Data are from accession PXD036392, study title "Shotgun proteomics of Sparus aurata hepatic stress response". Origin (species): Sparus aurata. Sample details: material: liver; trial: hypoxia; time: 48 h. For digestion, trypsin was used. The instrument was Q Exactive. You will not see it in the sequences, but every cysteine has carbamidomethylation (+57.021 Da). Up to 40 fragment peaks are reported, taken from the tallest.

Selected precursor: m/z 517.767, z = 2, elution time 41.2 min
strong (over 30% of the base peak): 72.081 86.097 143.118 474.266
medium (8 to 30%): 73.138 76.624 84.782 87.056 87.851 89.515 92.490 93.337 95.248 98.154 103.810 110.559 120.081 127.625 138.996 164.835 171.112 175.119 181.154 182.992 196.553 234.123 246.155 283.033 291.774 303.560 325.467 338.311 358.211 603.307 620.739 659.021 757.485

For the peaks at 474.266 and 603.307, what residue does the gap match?
The step is 129.041; glutamate (E) has residue mass 129.043 and matches it.

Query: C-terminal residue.
Arginine, i.e. R.

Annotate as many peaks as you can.
72.08 = imm V; 87.06 = imm N; 120.08 = imm F; 143.12 = a2; 171.11 = b2; 175.12 = y1; 246.16 = y2; 474.27 = y4; 603.31 = y5

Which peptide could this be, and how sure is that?
VANFEVEAR
Chance of being right: 99%
Not ruled out: none

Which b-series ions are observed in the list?
b2.

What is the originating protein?
Copine-3 (CPNE3, A0A671Z1F3), residues 140 to 148.

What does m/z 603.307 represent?
The peak at m/z 603.307 is the ion y5, which here means the last 5 residues (EVEAR), charge 1+.

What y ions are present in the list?
y1, y2, y4 and y5.